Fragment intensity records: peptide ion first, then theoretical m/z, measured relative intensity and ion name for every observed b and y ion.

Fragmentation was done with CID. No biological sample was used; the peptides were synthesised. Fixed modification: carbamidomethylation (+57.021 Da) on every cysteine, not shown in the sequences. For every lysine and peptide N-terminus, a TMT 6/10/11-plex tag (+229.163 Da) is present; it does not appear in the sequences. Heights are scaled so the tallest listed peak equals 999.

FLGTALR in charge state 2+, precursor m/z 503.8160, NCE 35
175.119   410 [y1]
230.648   280 [y4^2]
288.203   20 [y2]
315.700   40 [y6^2]
359.240   30 [y3]
377.239   290 [b1]
460.288   40 [y4]
490.323   230 [b2]
517.309   230 [y5]
547.344   110 [b3]
630.393   569 [y6]
648.392   240 [b4]
719.429   999 [b5]
832.513   669 [b6]

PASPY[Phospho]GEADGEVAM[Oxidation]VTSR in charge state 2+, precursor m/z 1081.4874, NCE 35
363.199   40 [y3]
398.260   200 [b2]
462.267   60 [y4]
485.292   420 [b3]
609.302   40 [y5]
680.340   100 [y6]
779.408   130 [y7]
790.819   10 [y14^2]
825.375   50 [b5]
839.345   30 [y15^2]
882.396   30 [b6]
908.451   20 [y8]
918.380   10 [y17^2]
965.472   999 [y9]
1011.439   140 [b7]
1082.476   10 [b8]
1151.536   120 [y11]
1197.503   829 [b9]
1254.524   30 [b10]
1280.579   20 [y12]
1337.600   50 [y13]
1383.567   110 [b11]
1482.635   120 [b12]
1553.672   70 [b13]
1580.630   50 [y14]
1677.683   310 [y15]
1700.708   100 [b14]
1764.715   120 [y16]
1799.776   40 [b15]
1987.856   20 [b17]

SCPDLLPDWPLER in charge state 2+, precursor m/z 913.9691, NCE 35
317.202   20 [b1]
477.233   60 [b2]
514.298   30 [y4]
689.313   300 [b4]
700.378   999 [y5]
802.397   160 [b5]
915.481   20 [b6]
1025.542   30 [y8]
1127.560   609 [b8]
1138.625   160 [y9]
1313.640   30 [b9]
1350.705   50 [y11]
1510.736   10 [y12]
1652.819   20 [b12]